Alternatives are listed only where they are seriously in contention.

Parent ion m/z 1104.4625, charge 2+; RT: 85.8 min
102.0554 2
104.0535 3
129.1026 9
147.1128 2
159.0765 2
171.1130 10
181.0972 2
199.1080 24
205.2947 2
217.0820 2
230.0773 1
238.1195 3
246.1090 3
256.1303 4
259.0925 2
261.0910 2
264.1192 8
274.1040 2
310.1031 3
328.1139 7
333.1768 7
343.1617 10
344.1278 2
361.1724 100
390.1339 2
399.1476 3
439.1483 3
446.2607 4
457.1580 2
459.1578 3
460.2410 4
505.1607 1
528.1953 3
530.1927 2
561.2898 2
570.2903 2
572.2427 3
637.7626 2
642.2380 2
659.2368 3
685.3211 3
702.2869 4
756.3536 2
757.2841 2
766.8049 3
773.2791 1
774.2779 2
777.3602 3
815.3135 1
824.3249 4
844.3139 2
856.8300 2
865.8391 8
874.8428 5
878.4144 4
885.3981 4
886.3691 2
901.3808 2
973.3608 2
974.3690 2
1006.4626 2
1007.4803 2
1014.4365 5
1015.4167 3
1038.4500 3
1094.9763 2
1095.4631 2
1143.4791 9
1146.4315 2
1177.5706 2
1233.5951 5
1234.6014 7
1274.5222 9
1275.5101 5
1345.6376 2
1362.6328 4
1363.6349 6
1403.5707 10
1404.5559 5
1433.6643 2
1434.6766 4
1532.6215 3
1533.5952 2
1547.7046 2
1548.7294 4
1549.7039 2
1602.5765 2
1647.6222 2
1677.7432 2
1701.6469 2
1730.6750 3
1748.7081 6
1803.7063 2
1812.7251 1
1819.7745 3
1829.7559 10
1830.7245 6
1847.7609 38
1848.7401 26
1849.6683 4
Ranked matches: {"KPGSAEDAEEEMEEDTVPTGS": "confident"}
Modified residues: none | Molecular formula: C88H138N22O42S | Share of listed intensity explained: 63% | Bonds covered: 13 of 20 | Precursor neutral mass: 2206.910 Da | Residues whose order the peaks leave open: K1-E6, T19-S21
What each peak is:
  102.0554 Imm-E
  104.0535 Imm-M
  159.0765 int SA
  171.1130 int PT-CO
  181.0972 int PT-H2O
  199.1080 int PT
  217.0820 int DT
  238.1195 int PTG-H2O
  246.1090 y3-H2O
  256.1303 int PTG
  259.0925 int EE
  261.0910 int EM
  264.1192 y3
  343.1617 y4-H2O
  361.1724 y4
  390.1339 int EEM
  460.2410 y5
  505.1607 int MEED
  561.2898 y6
  570.2903 b6
  572.2427 b11++
  637.7626 b12++
  685.3211 b7
  702.2869 b13++
  756.3536 b8
  766.8049 b14++
  815.3135 b15-H2O++
  824.3249 b15++
  865.8391 b16-H2O++
  874.8428 b16++
  885.3981 b9
  1014.4365 b10
  1095.4631 precursor-H2O++
  1143.4791 b11
  1274.5222 b12
  1403.5707 b13
  1532.6215 b14
  1647.6222 b15
  1730.6750 b16-H2O
  1748.7081 b16
  1829.7559 b17-H2O
  1830.7245 b17-NH3
  1847.7609 b17

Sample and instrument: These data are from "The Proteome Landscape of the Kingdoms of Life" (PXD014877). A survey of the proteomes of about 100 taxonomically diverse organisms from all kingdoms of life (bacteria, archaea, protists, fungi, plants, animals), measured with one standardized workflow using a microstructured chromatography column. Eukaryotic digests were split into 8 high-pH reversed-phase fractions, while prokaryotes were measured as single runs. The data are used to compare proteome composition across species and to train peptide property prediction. The sample: organism: Gallus gallus; fraction: high-pH fraction 7. Cleaved with trypsin. The fragmentation method was HCD, and the measurements were made on Q Exactive.